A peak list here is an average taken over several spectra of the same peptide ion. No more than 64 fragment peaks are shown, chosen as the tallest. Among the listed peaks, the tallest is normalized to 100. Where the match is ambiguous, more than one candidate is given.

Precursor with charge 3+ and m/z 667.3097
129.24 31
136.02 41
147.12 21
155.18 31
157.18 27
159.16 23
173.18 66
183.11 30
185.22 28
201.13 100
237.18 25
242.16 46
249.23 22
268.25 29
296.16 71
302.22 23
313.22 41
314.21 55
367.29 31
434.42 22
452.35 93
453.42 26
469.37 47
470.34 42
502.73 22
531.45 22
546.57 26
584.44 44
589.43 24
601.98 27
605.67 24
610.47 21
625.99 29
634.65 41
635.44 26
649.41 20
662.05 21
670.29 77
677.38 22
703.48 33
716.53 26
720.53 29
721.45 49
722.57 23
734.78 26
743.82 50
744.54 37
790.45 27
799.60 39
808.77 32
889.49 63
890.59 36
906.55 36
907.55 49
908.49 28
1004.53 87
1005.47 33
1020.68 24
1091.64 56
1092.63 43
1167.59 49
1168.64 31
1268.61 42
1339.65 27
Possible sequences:
#1 EALAEFATYDGENHPAHK (confidence 0.99)
Intensity explained: 52%
Stretches of unproven order: E1-A2, G11-E12, P15-H17
Ion assignments: 129.24 y1-H2O, 136.02 immonium Y, 147.12 y1, 173.18 a2, 183.11 b2-H2O, 201.13 b2, 314.21 b3, 367.29 b4-H2O, 452.35 y4, 453.42 y4 M+1, 502.73 y9++, 584.44 y10++, 589.43 y5, 625.99 y11-H2O++, 634.65 y11++, 649.41 b12++, 670.29 y12++, 703.48 y6, 743.82 y13++, 808.77 y14++, 889.49 y8, 890.59 y8 M+1, 1004.53 y9, 1005.47 y9 M+1, 1167.59 y10, 1168.64 y10 M+1, 1268.61 y11, 1339.65 y12

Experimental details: The sample was sourced from Zea mays. Fragmentation = HCD. The fragment scans are low resolution (about ±0.5 m/z).